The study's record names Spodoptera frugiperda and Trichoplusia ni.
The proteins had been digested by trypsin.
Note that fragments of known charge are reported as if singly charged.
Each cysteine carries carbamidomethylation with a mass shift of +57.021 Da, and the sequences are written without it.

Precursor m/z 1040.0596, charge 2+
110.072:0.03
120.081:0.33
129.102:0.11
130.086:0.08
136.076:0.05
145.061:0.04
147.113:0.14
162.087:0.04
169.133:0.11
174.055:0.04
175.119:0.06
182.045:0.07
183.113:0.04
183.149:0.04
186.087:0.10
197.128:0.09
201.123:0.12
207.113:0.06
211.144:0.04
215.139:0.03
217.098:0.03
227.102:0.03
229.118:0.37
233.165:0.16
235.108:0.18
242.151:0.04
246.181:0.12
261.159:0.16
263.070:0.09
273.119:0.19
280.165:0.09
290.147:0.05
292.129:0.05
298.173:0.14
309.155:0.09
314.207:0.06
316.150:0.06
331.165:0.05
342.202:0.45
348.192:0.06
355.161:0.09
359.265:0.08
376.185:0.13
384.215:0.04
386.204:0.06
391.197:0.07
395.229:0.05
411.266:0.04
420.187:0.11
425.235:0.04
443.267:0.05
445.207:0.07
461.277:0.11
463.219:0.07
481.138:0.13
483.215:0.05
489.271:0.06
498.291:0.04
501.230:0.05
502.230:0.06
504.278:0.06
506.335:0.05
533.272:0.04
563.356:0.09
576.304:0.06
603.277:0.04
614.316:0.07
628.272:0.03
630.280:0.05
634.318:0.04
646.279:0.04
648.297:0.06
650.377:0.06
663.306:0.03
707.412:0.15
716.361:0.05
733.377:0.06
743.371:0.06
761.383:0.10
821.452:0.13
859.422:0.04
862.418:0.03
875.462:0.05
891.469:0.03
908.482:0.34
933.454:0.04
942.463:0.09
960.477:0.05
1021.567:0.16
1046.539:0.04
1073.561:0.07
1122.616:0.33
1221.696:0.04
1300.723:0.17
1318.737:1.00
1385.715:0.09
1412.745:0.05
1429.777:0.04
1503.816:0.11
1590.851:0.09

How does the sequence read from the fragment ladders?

Precursor m/z 1040.0596, charge 2+, neutral mass 2078.105 Da.

y series, C-terminal residue first, counted from water plus a proton (19.018):
y1 147.113: +128.095 = K
y2 246.181: +99.068 = V
y3 359.265: +113.084 = L/I
y4 506.335: +147.070 = F
y5 563.356: +57.021 = G
y7 707.412: +144.056 = possibly G + S (order not shown)
y8 821.452: +114.040 = N
y9 908.482: +87.030 = S
y10 1021.567: +113.085 = L/I
y11 1122.616: +101.049 = T
y13 1318.737: +196.121 = possibly P + V (order not shown)
y15 1503.816: +185.079 = possibly A + N, or G + Q (order not shown)
y16 1590.851: +87.035 = S
End of the y ladder to MH+: 488.26 = a gap, not read here

b-ion ladder, read starting at the N-terminus, from a single proton (1.007):
b2 229.118: +228.111 = possibly D + L/I, or E + V, or M + P (order not shown)
b3 342.202: +113.084 = L/I
b4 489.271: +147.069 = F
b5 576.304: +87.033 = S
b7 761.383: +185.079 = possibly A + N, or G + Q (order not shown)

Partial sequence: <gap 228.111>LFS<gap 185.079><gap 196.121>TLSN<gap 144.056>GFLVK. Mass does not tell L from I, so L stands for either.

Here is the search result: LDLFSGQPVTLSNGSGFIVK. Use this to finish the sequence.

LD weighs 228.111, for the gap of 228.111.
GQ weighs 185.080, for the gap of 185.079.
PV weighs 196.121, for the gap of 196.121.
GS weighs 144.053, for the gap of 144.056.
The whole peptide comes to 2078.105 Da, against 2078.105 measured.

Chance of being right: 99%
Peak identities: immonium F at 120.081; y1-H2O at 129.102; y1-NH3 at 130.086; SG internal at 145.061; y1 at 147.113; PV-CO internal at 169.133; GQ internal at 186.087; PV internal at 197.128; a2 at 201.123; FS-CO internal at 207.113; TL internal at 215.139; FS-H2O internal at 217.098; b2 at 229.118; LF-CO internal at 233.165; FS internal at 235.108; y2 at 246.181; LF internal at 261.159; SGQ internal at 273.119; FSG internal at 292.129; a3 at 314.207; b3 at 342.202; LFS internal at 348.192; y3 at 359.265; DLF internal at 376.185; FSGQ internal at 420.187; a4 at 461.277; DLFS internal at 463.219; b4 at 489.271; PVTLS internal at 498.291; y4 at 506.335; y5 at 563.356; b5 at 576.304; y7 at 707.412; b7-H2O at 743.371; b7 at 761.383; y8 at 821.452; y9 at 908.482; y10 at 1021.567; y11 at 1122.616; y13-H2O at 1300.723; y13 at 1318.737; y14-NH3 at 1429.777; y15 at 1503.816; y16 at 1590.851